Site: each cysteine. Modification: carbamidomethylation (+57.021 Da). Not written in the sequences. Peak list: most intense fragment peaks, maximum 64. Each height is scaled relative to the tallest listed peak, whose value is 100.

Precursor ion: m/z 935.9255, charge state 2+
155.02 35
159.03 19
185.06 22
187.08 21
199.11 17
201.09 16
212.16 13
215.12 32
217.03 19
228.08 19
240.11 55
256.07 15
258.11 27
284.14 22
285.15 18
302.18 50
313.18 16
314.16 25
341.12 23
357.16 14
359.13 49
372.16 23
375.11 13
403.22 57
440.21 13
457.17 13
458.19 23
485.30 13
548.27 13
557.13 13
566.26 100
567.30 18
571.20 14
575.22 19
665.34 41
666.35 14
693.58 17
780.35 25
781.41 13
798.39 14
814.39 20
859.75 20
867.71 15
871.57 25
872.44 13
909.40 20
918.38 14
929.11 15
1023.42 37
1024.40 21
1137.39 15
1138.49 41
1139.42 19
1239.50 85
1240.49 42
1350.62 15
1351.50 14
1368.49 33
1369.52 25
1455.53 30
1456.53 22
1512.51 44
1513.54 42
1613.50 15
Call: GSLTGSETDNEDVYTFK(+8.01) (prob. 99%)
Mods: a heavy SILAC label on K17
Precursor mass error: +0.3 ppm
Labelled peaks:
ion	m/z
y1	155.02
b3-H2O	240.11
b3	258.11
y2-H2O	284.14
y2	302.18
b4-H2O	341.12
b4	359.13
y3	403.22
b6-H2O	485.30
y4-H2O	548.27
y4	566.26
y4 M+1	567.30
y5	665.34
y5 M+1	666.35
y6	780.35
y6 M+1	781.41
y7	909.40
y8	1023.42
y8 M+1	1024.40
y9	1138.49
y9 M+1	1139.42
y10	1239.50
y10 M+1	1240.49
y11-H2O	1350.62
y11	1368.49
y11 M+1	1369.52
y12	1455.53
y12 M+1	1456.53
y13	1512.51
y13 M+1	1513.54

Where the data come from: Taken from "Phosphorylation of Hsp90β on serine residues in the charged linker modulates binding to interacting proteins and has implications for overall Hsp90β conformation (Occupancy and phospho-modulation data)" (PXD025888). organism=Homo sapiens. Analysis was carried out on Orbitrap Fusion. The fragment scans are low resolution (about ±0.5 m/z).